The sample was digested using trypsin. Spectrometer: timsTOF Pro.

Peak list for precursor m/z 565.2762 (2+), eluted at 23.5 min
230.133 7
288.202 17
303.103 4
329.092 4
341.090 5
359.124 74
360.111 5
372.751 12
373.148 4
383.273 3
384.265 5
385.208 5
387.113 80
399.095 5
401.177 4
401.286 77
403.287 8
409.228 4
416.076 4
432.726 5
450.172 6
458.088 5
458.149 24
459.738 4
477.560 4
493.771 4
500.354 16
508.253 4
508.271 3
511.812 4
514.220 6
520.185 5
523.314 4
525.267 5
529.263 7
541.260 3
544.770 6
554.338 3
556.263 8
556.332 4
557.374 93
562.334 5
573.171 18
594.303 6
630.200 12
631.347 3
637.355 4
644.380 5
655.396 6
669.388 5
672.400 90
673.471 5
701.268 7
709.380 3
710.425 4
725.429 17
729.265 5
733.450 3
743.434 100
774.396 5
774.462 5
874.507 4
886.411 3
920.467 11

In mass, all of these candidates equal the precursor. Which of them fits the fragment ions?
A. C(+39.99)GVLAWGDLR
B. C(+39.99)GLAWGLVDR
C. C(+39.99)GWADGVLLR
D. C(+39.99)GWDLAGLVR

Answer: C
Looking at matched b and y ions, we get 2 for A, 1 for B, 12 for C and 3 for D.

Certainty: highly likely, 90%
Fragment ions:
743.434: y7
557.374: y5
672.400: y6
387.113: b3
401.286: y3
458.149: b4
573.171: b5
288.202: y2
725.429: y7-18
500.354: y4
630.200: b6
556.263: precursor-18^2+
701.268: a7
384.265: y3-17
385.208: DGVL internal
729.265: b7
373.148: WAD internal
493.771: y9^2+
383.273: y3-18